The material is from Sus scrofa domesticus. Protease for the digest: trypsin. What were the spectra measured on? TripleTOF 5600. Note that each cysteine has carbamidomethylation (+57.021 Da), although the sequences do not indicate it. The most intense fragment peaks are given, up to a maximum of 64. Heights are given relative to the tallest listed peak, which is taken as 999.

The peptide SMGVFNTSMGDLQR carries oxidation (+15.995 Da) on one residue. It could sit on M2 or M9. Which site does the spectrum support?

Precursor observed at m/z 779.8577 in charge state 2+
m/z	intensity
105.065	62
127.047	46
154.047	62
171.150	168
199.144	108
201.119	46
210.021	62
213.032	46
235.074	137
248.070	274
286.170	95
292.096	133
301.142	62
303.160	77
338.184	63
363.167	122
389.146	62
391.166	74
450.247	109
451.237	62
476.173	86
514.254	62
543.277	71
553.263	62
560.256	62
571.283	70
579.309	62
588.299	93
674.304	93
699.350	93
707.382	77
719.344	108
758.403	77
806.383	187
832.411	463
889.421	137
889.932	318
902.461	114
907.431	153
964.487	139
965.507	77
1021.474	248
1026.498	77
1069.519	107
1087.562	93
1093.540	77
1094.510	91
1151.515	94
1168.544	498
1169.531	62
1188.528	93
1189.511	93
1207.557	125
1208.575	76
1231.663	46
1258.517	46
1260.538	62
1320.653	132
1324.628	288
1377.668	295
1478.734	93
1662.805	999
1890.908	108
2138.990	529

M2, not M9, is consistent with y9 at 1021.474, y10 at 1168.544 and y12 at 1324.628. Result: site M2, SM[Oxidation]GVFNTSMGDLQR.

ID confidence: 90%
Fragment ions:
  235.07 b2
  292.10 b3
  363.17 a4
  391.17 b4
  514.25 y4-NH3
  571.28 y5-NH3
  719.34 y6
  806.38 y7
  889.42 y8-H2O
  907.43 y8
  1021.47 y9
  1151.52 y10-NH3
  1168.54 y10
  1324.63 y12